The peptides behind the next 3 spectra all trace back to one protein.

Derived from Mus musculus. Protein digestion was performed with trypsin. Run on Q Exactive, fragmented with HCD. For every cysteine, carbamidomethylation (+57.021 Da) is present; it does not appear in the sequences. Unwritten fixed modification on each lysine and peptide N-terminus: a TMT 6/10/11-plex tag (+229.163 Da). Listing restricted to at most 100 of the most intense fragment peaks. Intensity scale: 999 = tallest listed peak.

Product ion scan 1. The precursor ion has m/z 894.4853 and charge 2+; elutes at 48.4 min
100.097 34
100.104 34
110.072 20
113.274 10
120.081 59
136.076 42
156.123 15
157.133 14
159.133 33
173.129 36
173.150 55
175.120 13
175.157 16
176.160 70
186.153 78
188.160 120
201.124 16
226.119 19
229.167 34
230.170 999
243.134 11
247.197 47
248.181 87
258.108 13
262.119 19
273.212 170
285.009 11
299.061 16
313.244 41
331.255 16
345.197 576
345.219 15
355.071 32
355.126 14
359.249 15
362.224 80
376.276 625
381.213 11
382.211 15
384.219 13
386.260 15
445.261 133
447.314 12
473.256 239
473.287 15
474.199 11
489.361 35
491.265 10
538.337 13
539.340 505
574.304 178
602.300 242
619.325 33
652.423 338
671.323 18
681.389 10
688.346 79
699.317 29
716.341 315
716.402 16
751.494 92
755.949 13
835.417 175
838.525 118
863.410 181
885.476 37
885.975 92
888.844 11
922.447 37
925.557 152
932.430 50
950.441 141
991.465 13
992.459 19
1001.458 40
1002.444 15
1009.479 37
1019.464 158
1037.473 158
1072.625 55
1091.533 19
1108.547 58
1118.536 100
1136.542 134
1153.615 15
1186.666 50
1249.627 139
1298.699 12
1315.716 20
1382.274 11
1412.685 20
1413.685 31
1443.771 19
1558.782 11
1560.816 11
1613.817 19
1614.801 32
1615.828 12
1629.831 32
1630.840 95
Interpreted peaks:
y1: 376.28
y2: 539.34
y3: 652.42
y4: 751.49
y5: 838.53
y6: 925.56
y7: 1072.63
y8: 1186.67
y9: 1315.72
y10: 1443.77
b1: 345.20
b2: 473.26
b3: 602.30
b4: 716.34
b5: 863.41
b6: 950.44
b7: 1037.47
b8: 1136.54
b9: 1249.63
b10: 1412.69
y1-NH3: 359.25
b4-NH3: 699.32
b6-H2O: 932.43
b7-H2O: 1019.46
b8-H2O: 1118.54
a2: 445.26
a3: 574.30
a4: 688.35
a5: 835.42
a6: 922.45
a7: 1009.48
a8: 1108.55
p-H2O^2: 885.48
p-NH3^2: 885.98
int QE: 258.11
int NF: 262.12
immonium F: 120.08
immonium Y: 136.08
intact tag: 230.17
b10 iso1: 1413.69
Peptide: N(+0.98)QENFSSVLYK
Estimated confidence: 0.99
Lower-ranked matches: n/a

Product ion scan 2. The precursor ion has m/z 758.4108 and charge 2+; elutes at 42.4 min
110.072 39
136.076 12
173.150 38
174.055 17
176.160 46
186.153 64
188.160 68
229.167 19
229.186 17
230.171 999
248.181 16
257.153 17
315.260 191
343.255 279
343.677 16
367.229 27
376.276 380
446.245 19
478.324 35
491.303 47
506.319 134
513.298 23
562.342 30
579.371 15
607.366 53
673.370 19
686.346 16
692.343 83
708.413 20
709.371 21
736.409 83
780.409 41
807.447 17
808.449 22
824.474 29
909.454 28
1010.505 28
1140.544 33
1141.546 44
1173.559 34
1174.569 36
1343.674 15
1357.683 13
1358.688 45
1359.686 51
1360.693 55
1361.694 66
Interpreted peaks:
y1: 376.28
y2: 491.30
y3: 709.37
y4: 780.41
y5: 909.45
y6: 1010.51
y7: 1173.56
b1: 343.26
b2: 506.32
b3: 607.37
b4: 736.41
b5: 807.45
b7: 1140.54
y3-NH3: 692.34
a1: 315.26
a2: 478.32
a3: 579.37
a4: 708.41
immonium Y: 136.08
intact tag: 230.17
b7 iso1: 1141.55
y7 iso1: 1174.57
Peptide: LYTEAW(+31.99)DK
Estimated confidence: 0.90
Lower-ranked matches: n/a

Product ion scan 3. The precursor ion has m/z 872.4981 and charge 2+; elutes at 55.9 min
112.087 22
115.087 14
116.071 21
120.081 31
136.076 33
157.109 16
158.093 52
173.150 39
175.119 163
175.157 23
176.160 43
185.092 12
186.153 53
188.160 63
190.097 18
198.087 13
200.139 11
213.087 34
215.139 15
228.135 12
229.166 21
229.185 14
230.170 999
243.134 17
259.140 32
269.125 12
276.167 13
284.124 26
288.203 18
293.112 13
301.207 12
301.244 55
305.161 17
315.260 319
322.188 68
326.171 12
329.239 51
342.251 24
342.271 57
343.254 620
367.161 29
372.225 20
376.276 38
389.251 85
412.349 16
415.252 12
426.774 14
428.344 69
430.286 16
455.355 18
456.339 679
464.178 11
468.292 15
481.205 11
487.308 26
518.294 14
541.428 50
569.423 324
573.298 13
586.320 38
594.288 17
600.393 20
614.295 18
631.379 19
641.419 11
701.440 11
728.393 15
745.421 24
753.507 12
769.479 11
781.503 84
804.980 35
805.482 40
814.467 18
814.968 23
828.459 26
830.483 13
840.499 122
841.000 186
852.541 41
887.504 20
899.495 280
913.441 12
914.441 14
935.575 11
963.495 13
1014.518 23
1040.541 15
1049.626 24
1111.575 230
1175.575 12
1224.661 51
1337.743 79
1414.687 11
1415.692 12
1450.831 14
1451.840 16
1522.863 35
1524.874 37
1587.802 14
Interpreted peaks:
y1: 175.12
y2: 276.17
y3: 389.25
y4: 518.29
y5: 631.38
y6: 745.42
y8: 963.50
y10: 1175.58
b1: 343.25
b2: 456.34
b3: 569.42
b5: 781.50
b6: 852.54
y1-H2O: 157.11
y1-NH3: 158.09
y2-NH3: 259.14
y3-NH3: 372.23
y6-NH3: 728.39
y7-CH4SO: 828.46
y8-CH4SO: 899.50
y9-CH4SO: 1014.52
y10-CH4SO: 1111.58
y11-CH4SO: 1224.66
b7-CH4SO: 935.58
b8-CH4SO: 1049.63
b10-H2O: 1337.74
b11-H2O: 1450.83
a1: 315.26
a2: 428.34
a3: 541.43
a5: 753.51
p-CH4SO^2: 840.50
int PD-CO: 185.09
int NI-CO: 200.14
int PD: 213.09
int LT: 215.14
int NI: 228.14
int IE: 243.13
int PDA: 284.12
int LPD: 326.17
immonium R-NH3: 112.09
intact tag: 230.17
p-CH4SO^2 iso1: 841.00
b11-H2O iso1: 1451.84
Peptide: ILLPDAM(+15.99)NIELTR
Estimated confidence: 0.99
Lower-ranked matches: n/a

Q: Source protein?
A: Nebulin (Neb, A0A571BF58).